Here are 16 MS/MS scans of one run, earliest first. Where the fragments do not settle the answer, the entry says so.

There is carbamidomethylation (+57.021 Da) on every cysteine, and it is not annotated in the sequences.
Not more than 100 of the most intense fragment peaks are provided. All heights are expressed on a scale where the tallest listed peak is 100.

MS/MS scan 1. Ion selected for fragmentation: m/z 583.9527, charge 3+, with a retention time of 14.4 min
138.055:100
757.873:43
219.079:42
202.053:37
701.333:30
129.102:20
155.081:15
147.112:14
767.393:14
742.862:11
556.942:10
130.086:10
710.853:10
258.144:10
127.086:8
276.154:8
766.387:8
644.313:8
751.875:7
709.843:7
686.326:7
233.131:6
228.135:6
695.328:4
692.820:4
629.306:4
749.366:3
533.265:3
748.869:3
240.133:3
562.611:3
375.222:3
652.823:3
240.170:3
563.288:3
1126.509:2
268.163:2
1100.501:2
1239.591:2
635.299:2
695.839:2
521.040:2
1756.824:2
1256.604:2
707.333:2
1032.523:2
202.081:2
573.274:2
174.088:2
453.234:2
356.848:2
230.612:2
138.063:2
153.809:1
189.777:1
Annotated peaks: none made
Interpretation: no reliable match
Measured neutral mass: 1748.836 Da

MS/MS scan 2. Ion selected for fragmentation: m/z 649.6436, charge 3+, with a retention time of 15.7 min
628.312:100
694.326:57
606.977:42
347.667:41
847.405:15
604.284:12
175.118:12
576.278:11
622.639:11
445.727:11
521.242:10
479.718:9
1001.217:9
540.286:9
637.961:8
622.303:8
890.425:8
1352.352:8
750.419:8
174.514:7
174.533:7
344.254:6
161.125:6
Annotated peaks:
175.118,y(1)
347.667,b(6)^2
445.727,b(8)-H2O^2
521.242,y(4)
576.278,b(10)^2
604.284,y(5)-CH4SO
628.312,p-CH4SO^3
694.326,b(6)
847.405,y(7)-CH4SO
Interpretation: REHGVDLTQDKM(+15.99)AM(+15.99)QR
Match probability: 75%
Measured neutral mass: 1945.909 Da

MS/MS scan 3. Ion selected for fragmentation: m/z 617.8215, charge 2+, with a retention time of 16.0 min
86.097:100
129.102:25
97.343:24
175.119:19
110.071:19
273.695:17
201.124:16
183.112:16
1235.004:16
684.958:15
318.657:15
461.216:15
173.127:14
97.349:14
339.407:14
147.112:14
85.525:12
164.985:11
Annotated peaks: none made
Interpretation: no confident match
Measured neutral mass: 1233.628 Da

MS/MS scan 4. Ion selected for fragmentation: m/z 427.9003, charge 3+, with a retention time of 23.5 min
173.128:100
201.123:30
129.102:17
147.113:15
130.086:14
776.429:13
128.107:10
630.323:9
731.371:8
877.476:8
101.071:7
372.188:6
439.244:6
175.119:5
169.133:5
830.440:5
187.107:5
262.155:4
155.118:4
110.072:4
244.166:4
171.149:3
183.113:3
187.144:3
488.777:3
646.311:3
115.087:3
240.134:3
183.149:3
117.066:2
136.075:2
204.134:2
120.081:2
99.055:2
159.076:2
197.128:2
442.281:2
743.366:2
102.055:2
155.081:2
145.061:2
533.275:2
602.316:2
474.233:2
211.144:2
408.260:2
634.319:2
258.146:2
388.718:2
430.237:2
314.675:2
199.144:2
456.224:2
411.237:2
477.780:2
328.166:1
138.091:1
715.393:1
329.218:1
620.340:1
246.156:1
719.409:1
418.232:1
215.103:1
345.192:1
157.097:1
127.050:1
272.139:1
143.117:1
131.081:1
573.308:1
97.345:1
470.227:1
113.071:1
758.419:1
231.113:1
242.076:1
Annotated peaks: none made
Interpretation: unidentified
Measured neutral mass: 1280.679 Da

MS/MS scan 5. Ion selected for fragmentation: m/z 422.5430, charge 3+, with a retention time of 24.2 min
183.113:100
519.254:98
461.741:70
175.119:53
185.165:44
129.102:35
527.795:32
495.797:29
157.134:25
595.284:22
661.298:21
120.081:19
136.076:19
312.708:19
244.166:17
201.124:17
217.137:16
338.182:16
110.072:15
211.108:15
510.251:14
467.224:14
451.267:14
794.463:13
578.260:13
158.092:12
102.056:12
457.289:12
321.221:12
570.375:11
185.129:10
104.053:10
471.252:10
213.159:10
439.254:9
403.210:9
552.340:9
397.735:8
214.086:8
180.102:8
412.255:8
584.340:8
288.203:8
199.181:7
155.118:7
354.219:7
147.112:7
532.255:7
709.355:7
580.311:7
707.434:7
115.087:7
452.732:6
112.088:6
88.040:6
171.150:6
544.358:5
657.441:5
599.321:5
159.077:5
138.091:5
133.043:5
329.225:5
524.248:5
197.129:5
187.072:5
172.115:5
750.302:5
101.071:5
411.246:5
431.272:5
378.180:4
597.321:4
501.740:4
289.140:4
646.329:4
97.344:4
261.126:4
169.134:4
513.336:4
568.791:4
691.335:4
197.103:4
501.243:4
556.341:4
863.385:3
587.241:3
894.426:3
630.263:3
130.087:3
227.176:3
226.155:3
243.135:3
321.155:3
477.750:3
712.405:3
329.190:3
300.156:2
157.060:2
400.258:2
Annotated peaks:
88.040,D immonium
102.056,a(1)
112.088,R-NH3 immonium
136.076,Y immonium
158.092,y(1)-NH3
175.119,y(1)
201.124,a(2)
211.108,b(2)-H2O
288.203,y(2)
451.267,y(3)
452.732,y(7)-H2O^2
461.741,y(7)^2
510.251,y(8)-H2O^2
519.254,y(8)^2
568.791,y(9)^2
578.260,internal-REEY
580.311,y(4)
691.335,y(5)-H2O
709.355,y(5)
Interpretation: EVDGREEYIR
Match probability: 99%
Modified residues: none
Error: +1.9 ppm
Measured neutral mass: 1264.607 Da

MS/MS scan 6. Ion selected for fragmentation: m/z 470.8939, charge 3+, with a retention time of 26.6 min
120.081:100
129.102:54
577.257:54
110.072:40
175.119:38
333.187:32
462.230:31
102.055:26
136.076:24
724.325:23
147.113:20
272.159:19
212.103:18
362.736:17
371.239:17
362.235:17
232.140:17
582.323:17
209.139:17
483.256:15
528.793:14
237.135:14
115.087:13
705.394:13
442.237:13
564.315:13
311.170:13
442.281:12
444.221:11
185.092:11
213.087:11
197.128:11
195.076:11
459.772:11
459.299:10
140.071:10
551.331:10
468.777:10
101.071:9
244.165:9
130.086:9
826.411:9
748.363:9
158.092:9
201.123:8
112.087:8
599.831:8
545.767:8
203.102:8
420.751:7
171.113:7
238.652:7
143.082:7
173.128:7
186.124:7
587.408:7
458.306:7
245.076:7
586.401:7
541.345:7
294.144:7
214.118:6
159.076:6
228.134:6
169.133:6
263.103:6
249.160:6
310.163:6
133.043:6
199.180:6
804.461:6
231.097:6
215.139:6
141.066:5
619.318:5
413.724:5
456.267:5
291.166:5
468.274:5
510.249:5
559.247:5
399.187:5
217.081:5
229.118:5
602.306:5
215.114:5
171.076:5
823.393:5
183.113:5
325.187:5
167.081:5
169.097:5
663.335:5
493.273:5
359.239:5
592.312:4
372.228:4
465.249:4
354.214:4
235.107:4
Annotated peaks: none made
Interpretation: no reliable match
Measured neutral mass: 1409.660 Da

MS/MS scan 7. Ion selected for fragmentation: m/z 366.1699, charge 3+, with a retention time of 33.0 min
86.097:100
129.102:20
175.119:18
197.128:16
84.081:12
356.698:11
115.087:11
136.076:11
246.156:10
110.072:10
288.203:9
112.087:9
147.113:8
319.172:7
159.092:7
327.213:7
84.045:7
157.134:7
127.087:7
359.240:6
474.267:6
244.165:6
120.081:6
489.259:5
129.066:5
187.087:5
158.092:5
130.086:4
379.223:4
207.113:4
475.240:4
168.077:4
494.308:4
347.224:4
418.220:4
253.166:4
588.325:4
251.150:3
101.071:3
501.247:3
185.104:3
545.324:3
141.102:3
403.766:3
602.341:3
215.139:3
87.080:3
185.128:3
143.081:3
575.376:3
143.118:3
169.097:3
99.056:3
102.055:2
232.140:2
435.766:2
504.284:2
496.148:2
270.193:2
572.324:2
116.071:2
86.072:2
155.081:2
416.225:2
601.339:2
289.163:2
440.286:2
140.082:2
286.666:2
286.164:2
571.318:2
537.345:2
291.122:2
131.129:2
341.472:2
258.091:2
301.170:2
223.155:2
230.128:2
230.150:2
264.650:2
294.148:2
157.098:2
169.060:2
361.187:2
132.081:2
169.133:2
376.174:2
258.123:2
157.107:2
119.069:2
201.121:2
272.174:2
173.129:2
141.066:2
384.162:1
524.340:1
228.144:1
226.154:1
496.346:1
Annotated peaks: none made
Interpretation: not identified
Measured neutral mass: 1095.488 Da

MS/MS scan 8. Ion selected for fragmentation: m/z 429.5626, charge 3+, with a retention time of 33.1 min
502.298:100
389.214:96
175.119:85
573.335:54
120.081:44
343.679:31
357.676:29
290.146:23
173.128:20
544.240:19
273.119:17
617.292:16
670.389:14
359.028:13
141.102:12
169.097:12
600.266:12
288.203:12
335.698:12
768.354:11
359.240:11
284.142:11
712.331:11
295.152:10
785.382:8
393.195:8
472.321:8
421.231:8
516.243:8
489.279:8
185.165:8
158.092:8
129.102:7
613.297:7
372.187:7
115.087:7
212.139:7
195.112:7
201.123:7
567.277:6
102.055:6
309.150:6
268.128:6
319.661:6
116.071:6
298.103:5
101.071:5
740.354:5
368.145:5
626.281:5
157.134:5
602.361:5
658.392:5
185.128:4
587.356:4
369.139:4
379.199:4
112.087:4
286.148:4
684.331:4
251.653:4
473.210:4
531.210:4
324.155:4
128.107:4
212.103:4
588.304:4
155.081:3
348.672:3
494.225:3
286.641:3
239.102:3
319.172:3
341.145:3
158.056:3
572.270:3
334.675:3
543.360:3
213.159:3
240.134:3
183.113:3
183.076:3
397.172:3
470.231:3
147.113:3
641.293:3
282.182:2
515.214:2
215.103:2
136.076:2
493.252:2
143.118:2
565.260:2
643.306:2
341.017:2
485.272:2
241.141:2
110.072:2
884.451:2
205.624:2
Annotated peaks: none made
Interpretation: unassigned
Measured neutral mass: 1285.666 Da

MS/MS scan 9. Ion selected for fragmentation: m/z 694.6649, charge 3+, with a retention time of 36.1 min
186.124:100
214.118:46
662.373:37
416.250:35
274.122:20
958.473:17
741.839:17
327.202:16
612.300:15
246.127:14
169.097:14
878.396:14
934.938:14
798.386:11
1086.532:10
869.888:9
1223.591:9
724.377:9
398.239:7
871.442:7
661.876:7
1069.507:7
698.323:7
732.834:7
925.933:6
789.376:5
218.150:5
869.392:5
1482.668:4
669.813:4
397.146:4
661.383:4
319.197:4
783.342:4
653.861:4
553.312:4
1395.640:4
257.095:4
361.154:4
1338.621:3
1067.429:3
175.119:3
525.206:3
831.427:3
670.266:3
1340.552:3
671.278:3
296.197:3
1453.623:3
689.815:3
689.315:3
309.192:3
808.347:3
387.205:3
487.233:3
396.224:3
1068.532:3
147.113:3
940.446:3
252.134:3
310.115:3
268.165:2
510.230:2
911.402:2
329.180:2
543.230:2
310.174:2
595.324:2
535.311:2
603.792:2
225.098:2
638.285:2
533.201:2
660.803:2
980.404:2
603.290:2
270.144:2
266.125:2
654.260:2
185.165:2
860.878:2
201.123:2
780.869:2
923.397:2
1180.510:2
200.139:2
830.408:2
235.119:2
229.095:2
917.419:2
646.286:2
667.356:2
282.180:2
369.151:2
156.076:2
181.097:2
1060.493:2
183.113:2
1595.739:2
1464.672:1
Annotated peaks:
147.113,y(1)
186.124,a(2)
200.139,y(2)-H2O
201.123,y(2)-NH3
214.118,b(2)
218.150,y(2)
235.119,internal-HP
246.127,internal-LC-CO
252.134,internal-PTA-H2O
266.125,internal-HQ
270.144,internal-PTA
274.122,internal-LC
309.192,b(3)-H2O
310.115,internal-GDH
310.174,b(3)-NH3
319.197,y(3)
327.202,b(3)
361.154,internal-CLS
387.205,internal-LCL
397.146,internal-SGDH
398.239,y(4)-H2O
416.250,y(4)
487.233,b(4)
553.312,y(5)
603.290,y(11)-H2O^2
603.792,y(11)-NH3^2
612.300,y(11)^2
660.803,y(12)-H2O^2
667.356,y(6)
669.813,y(12)^2
689.315,y(13)-H2O^2
689.815,y(13)-NH3^2
698.323,y(13)^2
724.377,y(7)
732.834,y(14)-H2O^2
741.839,y(14)^2
789.376,y(15)-H2O^2
798.386,y(15)^2
869.392,y(16)-H2O^2
869.888,y(16)-NH3^2
871.442,y(8)
878.396,y(16)^2
925.933,y(17)-H2O^2
934.938,y(17)^2
958.473,y(9)
1069.507,y(10)-NH3
1086.532,y(10)
1223.591,y(11)
1338.621,y(12)
1395.640,y(13)
1464.672,y(14)-H2O
1482.668,y(14)
Interpretation: NVLCLSGDHQSFGNHPTAK
Match probability: 99%
Modified residues: only the fixed ones
Error: -1.0 ppm
Measured neutral mass: 2080.973 Da

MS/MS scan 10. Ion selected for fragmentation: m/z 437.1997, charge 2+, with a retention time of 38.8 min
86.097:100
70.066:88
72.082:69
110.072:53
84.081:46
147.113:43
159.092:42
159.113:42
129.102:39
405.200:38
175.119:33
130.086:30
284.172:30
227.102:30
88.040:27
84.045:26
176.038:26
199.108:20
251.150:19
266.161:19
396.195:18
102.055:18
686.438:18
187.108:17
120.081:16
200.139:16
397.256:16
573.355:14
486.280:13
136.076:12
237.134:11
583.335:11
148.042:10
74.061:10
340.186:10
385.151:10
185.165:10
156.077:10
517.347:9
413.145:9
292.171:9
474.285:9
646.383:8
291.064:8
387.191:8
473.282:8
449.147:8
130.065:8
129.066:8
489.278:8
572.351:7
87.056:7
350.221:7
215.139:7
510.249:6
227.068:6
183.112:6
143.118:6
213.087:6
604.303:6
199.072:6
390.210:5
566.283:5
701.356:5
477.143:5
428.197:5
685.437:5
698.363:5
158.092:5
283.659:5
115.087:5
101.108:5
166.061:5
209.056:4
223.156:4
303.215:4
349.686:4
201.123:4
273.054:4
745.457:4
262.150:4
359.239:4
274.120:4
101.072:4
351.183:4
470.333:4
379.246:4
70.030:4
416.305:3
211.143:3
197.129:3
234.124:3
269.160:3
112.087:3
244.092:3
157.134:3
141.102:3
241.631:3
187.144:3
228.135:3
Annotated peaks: none made
Interpretation: no peptide assigned
Measured neutral mass: 872.385 Da

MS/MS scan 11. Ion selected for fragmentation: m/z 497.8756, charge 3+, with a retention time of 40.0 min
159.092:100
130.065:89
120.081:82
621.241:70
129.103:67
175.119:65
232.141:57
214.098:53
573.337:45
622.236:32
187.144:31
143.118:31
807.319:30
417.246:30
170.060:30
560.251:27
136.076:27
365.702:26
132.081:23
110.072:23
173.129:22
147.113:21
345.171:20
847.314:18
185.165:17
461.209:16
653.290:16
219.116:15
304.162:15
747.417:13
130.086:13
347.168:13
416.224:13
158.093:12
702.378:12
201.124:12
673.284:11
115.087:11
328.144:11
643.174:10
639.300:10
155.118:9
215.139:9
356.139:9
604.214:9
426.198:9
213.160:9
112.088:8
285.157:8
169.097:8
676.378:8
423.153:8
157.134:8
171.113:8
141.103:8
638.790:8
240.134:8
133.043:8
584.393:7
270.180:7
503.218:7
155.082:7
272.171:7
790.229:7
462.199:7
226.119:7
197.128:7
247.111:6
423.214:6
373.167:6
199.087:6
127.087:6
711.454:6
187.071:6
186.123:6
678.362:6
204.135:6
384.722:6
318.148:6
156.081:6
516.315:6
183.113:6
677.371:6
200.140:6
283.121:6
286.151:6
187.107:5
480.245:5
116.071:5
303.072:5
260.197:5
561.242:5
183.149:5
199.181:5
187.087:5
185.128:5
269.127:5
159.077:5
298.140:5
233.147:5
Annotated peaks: none made
Interpretation: no confident match
Measured neutral mass: 1490.605 Da

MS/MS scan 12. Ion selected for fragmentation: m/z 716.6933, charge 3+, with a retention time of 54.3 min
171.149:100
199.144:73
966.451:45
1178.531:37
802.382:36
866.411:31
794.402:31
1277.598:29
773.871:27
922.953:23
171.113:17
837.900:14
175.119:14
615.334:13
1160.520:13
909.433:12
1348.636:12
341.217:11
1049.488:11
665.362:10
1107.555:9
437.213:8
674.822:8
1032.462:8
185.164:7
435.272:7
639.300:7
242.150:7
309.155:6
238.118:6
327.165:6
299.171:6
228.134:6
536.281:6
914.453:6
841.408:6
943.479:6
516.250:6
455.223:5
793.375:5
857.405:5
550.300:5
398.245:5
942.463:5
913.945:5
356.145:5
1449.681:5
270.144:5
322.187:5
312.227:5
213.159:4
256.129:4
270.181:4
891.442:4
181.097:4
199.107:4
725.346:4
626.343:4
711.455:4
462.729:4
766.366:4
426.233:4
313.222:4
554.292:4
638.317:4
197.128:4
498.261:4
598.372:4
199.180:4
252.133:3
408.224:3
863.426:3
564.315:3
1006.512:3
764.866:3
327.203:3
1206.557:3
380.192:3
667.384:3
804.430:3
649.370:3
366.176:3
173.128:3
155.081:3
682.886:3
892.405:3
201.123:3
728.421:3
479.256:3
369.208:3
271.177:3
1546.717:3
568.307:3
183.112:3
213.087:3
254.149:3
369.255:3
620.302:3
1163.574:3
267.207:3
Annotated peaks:
171.113,b(2)
327.165,b(6)-NH3^2
462.729,b(9)-H2O^2
615.334,y(5)
620.302,b(12)-H2O^2
728.421,y(6)
841.408,b(8)
942.463,b(9)
1006.512,y(8)
1107.555,y(9)
Interpretation: LGRVDEGNTVTDYLPEEIK
Match probability: 55%
Measured neutral mass: 2147.058 Da

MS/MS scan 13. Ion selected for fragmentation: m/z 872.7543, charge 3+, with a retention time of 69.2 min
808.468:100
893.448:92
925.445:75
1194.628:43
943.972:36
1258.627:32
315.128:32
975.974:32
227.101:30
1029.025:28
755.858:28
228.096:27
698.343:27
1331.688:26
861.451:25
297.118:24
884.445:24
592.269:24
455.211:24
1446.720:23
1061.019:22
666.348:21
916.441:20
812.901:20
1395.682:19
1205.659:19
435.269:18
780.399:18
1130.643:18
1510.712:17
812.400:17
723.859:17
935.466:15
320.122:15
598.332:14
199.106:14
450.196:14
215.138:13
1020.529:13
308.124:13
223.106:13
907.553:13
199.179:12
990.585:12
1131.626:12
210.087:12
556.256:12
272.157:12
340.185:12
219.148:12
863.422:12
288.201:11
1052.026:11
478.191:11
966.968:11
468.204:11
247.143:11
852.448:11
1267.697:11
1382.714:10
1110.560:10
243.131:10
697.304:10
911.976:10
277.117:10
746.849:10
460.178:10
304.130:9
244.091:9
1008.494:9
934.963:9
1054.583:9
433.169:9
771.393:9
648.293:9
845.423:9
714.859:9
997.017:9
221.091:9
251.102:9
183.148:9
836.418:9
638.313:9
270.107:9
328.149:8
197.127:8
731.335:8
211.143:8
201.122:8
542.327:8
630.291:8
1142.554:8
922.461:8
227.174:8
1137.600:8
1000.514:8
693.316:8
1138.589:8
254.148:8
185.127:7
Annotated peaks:
228.096,b(3)-H2O
254.148,internal-GLT-H2O
272.157,internal-GLT
288.201,y(2)
308.124,internal-SYG
315.128,b(4)-H2O
328.149,internal-TPE
340.185,internal-PEL
435.269,y(3)
455.211,internal-PELD
478.191,b(5)-H2O
592.269,internal-PELDH
598.332,y(4)
648.293,b(7)-H2O
666.348,y(11)-CH4SO^2
698.343,y(11)^2
723.859,y(12)-CH4SO^2
746.849,y(12)-H2O^2
755.858,y(12)^2
780.399,y(13)-CH4SO^2
808.468,y(6)
812.400,y(13)^2
812.901,y(13)^2 iso1
893.448,y(15)-CH4SO^2
916.441,y(15)-H2O^2
925.445,y(15)^2
943.972,y(16)-CH4SO^2
966.968,y(16)-H2O^2
975.974,y(16)^2
1029.025,y(18)-CH4SO^2
1052.026,y(18)-H2O^2
1061.019,y(18)^2
1110.560,y(19)-CH4SO^2
1137.600,y(9)-CH4SO
1142.554,y(19)^2
1194.628,y(10)-CH4SO
1258.627,y(10)
1331.688,y(11)-CH4SO
1395.682,y(11)
1446.720,y(12)-CH4SO
1510.712,y(12)
Interpretation: ASSSYGLTPELDHGM(+15.99)M(+15.99)VPLYFLR
Match probability: 99%
Modified residues: oxidation on M15 and oxidation on M16
Error: +0.4 ppm
Measured neutral mass: 2615.241 Da

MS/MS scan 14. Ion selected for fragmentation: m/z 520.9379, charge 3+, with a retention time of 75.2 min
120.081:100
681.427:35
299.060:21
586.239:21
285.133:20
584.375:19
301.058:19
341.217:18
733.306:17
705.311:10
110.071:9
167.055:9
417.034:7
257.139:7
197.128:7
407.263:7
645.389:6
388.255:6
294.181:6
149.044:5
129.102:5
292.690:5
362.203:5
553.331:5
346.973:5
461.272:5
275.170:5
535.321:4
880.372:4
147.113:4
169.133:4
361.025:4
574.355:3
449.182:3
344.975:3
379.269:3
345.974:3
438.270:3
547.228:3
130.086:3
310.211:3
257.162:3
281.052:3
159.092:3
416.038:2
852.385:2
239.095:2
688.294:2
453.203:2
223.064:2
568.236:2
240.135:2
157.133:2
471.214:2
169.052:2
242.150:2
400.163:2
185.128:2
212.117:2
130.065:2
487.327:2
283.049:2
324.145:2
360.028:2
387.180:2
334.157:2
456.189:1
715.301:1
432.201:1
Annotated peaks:
110.071,H immonium
120.081,F immonium
129.102,y(1)-H2O
130.086,y(1)-NH3
147.113,y(1)
159.092,W immonium
169.133,internal-PV-CO
197.128,internal-PV
242.150,internal-IQ
257.139,a(2)
257.162,y(2)-H2O
275.170,y(2)
285.133,b(2)
292.690,y(5)^2
294.181,internal-PPV
310.211,internal-PVI
341.217,y(6)^2
388.255,y(3)
407.263,internal-PPVI
438.270,internal-PVIQ
449.182,internal-FWD
453.203,b(3)-H2O
471.214,b(3)
487.327,y(4)
535.321,internal-PPVIQ
584.375,y(5)
586.239,b(4)
681.427,y(6)
705.311,a(5)
715.301,b(5)-H2O
733.306,b(5)
852.385,a(6)
880.372,b(6)
Interpretation: HFWDFFPPVIQK
Match probability: 99%
Modified residues: none
Error: -0.4 ppm
Measured neutral mass: 1559.792 Da

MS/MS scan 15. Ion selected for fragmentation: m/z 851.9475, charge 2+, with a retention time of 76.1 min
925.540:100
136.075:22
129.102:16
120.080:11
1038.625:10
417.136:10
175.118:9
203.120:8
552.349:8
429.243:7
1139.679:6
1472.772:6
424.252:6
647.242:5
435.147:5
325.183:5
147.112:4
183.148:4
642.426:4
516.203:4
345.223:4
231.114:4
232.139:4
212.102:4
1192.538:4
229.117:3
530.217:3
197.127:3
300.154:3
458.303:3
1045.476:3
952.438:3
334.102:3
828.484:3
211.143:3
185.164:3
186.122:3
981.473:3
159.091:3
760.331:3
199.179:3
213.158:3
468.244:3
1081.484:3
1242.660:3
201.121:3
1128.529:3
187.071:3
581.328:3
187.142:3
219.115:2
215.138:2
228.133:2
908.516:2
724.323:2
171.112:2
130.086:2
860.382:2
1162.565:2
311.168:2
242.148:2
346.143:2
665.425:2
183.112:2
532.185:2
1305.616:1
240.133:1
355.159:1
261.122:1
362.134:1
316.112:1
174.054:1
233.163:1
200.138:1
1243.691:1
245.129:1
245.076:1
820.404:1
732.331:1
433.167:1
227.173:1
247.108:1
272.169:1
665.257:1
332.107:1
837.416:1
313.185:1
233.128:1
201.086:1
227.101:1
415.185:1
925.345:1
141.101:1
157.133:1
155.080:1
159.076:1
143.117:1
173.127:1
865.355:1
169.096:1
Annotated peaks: none made
Interpretation: unknown
Measured neutral mass: 1701.880 Da

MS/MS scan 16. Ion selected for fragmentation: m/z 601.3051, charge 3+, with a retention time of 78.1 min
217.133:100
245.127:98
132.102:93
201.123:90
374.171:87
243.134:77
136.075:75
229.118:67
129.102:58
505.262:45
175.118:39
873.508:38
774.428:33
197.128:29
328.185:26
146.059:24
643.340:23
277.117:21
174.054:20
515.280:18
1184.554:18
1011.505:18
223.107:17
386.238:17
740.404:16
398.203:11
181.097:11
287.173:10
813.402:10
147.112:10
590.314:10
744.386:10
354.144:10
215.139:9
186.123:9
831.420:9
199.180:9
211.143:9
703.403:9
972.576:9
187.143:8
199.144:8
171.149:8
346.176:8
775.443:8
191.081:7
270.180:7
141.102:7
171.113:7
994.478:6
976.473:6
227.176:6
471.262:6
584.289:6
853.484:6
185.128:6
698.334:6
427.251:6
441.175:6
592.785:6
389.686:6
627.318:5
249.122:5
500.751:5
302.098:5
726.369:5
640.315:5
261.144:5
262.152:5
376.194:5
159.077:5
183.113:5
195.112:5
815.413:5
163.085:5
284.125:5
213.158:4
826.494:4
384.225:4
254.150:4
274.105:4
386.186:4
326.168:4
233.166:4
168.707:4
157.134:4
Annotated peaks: none made
Interpretation: unidentified
Measured neutral mass: 1800.893 Da

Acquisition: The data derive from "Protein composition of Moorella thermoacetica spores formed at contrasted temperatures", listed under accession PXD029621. Sample: Moorella thermoacetica ATCC 39073. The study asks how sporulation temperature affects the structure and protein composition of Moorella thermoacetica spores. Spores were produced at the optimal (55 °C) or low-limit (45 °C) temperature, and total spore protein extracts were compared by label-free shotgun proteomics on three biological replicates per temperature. Conditions of this sample: strain: ATCC 39073; material: spores; treatment: sporulation at 55 °C; medium: meat liver agar; extract: total spore protein extract. The proteins underwent trypsin digestion. The peptide ions were fragmented by HCD; the mass spectrometer was Exactive Plus.